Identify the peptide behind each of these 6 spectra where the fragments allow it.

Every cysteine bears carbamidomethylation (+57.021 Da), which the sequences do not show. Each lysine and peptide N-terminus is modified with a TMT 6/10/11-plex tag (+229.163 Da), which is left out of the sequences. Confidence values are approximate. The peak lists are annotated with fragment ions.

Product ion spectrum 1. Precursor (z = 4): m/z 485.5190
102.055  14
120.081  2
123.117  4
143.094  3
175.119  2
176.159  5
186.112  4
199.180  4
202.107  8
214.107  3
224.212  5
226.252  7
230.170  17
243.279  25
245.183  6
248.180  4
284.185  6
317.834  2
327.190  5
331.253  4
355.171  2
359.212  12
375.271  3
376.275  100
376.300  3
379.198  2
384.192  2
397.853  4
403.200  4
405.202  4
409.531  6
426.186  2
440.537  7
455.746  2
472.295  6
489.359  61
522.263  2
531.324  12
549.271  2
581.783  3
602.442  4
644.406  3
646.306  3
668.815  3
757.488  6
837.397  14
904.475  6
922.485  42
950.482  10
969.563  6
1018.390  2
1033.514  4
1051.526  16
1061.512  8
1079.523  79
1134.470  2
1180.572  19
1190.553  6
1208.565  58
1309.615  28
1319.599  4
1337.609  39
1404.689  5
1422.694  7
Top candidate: not identified
Observed mass: 1938.047 Da

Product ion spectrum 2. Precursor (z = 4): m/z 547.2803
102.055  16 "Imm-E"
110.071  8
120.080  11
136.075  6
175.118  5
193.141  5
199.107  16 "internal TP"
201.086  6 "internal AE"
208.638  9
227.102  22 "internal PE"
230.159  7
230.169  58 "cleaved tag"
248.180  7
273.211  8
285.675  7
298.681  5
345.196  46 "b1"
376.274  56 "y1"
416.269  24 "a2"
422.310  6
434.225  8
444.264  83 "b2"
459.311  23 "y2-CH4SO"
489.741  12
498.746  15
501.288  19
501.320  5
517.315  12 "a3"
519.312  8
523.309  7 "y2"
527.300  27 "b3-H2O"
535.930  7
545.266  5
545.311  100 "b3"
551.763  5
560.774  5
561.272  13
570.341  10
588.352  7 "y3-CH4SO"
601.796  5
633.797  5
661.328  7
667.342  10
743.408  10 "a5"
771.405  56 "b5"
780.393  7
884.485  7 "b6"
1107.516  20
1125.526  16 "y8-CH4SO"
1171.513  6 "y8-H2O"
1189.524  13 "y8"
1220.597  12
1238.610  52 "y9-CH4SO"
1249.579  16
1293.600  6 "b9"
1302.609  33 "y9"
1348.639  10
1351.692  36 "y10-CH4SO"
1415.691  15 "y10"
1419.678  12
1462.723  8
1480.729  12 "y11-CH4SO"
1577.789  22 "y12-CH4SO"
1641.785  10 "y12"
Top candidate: DVTPEILEEVAAEM[Oxidation]K plus a calcium ion in place of two protons (+37.947 Da), site not determined
Match confidence: fairly high
Source protein: Tropomodulin (NEMVEDRAFT_v1g102755, A7S397)
Observed mass: 2185.092 Da

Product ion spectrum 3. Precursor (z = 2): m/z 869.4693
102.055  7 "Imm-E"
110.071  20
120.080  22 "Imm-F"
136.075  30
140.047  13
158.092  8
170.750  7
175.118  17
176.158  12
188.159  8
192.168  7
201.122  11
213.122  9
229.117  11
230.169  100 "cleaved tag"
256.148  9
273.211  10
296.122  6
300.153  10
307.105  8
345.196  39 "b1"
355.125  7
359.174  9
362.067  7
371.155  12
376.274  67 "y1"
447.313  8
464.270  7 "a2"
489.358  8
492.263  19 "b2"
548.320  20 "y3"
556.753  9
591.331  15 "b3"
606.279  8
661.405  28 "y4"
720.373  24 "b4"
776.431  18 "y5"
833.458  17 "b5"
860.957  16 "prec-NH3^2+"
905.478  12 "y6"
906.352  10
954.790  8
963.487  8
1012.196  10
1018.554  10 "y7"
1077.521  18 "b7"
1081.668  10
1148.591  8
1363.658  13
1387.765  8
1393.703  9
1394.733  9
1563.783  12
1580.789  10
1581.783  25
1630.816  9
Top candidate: DFVEIEDIGDK
Match confidence: high
Observed mass: 1736.924 Da
Specificity: one end was not made by the enzyme

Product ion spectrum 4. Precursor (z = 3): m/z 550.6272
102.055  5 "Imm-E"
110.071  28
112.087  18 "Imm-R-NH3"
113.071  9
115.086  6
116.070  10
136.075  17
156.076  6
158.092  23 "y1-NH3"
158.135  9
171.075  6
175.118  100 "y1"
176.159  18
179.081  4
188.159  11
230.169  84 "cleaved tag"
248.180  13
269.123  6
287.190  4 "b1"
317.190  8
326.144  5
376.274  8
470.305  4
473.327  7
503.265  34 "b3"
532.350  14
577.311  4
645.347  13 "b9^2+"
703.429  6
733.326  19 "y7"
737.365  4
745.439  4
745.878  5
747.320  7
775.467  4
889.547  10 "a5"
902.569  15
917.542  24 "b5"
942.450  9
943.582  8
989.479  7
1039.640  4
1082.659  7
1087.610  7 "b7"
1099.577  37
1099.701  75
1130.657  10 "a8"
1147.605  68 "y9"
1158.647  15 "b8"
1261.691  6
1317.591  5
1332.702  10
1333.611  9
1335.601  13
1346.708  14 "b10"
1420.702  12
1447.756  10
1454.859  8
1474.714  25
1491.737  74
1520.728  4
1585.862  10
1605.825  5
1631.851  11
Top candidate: GTDGKP[Oxidation]GAMGER
Match confidence: medium
Observed mass: 1648.860 Da

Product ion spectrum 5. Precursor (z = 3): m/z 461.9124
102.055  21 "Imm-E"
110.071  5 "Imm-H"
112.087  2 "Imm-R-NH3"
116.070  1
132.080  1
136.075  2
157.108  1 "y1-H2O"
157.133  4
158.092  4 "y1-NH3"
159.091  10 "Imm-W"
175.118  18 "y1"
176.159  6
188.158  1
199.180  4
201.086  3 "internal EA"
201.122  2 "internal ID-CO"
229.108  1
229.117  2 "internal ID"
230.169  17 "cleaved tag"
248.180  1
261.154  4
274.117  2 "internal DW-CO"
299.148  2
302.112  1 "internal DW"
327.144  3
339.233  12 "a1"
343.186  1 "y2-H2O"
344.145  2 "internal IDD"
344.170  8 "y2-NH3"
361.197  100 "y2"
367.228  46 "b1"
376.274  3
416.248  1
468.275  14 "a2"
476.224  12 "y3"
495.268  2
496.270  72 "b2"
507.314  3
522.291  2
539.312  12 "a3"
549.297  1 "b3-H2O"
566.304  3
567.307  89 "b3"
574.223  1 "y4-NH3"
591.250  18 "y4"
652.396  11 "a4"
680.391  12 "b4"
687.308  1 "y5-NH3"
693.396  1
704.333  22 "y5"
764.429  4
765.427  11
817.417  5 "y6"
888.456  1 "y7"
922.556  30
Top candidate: HEAIIDDWR
Match confidence: high
Source protein: Uncharacterized protein (NEMVEDRAFT_v1g119279, A7SI82)
Observed mass: 1382.715 Da
Specificity: one end was not made by the enzyme

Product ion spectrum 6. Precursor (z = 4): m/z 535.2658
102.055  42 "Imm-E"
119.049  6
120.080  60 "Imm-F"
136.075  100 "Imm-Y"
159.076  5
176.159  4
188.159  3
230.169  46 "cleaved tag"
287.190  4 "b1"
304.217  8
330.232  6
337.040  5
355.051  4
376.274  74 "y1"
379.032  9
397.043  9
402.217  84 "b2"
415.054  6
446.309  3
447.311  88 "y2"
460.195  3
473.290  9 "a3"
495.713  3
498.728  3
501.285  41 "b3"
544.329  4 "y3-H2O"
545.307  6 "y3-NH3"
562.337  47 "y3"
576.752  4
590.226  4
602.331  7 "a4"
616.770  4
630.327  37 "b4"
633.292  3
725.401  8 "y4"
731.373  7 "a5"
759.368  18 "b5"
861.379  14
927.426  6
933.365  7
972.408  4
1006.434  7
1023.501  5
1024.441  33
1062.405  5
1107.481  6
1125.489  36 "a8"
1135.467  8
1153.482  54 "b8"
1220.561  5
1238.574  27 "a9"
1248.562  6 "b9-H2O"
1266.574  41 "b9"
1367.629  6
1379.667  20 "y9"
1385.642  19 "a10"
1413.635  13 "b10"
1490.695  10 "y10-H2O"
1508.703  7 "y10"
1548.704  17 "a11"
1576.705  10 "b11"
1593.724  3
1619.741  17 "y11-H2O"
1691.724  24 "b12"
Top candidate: GDVEEINELFYDAK with a potassium ion in place of a proton (+37.956 Da) (unlocalised)
Match confidence: fairly high
Source protein: RuvB-like helicase (NEMVEDRAFT_v1g186514, A7S760)
Observed mass: 2137.034 Da

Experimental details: The sample under study is from Nematostella vectensis. The digestion used trypsin. Acquired on Q Exactive.